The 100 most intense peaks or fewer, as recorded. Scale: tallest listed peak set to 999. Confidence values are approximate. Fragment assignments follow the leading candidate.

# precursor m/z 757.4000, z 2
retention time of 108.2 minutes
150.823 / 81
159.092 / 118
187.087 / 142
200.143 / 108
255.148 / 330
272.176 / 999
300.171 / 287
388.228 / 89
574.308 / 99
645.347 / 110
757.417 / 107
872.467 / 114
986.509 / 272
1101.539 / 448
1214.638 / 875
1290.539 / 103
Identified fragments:
y4: 388.228
y5 +W: 574.308
y6 +A: 645.347
y9 +GGL: 872.467
y10 +N: 986.509
y11 +D: 1101.539
y12 +L: 1214.638
b2 +WI: 300.171
a2: 272.176
imm. W: 159.092
Best hit: WILDNGGLAWAAAR [almost certain]
PTMs: none
Elemental formula: C70H104N20O18
Theoretical neutral mass: 1512.7837 Da
Error: +1.1 ppm
Explained intensity: 80%
Cleavages seen: 7 of 13
Order not fixed by the main ion series: W1-I2, G6-L8, A11-R14

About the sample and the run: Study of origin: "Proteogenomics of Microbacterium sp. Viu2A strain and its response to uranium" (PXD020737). The sample was obtained from Microbacterium sp. Proteins separated briefly by SDS-PAGE, excised as polyacrylamide bands, trypsin-digested; peptides analysed by nanoLC-MS/MS on a Q Exactive HF with a 180-min gradient. For digestion, trypsin was used. The instrument was Q Exactive HF.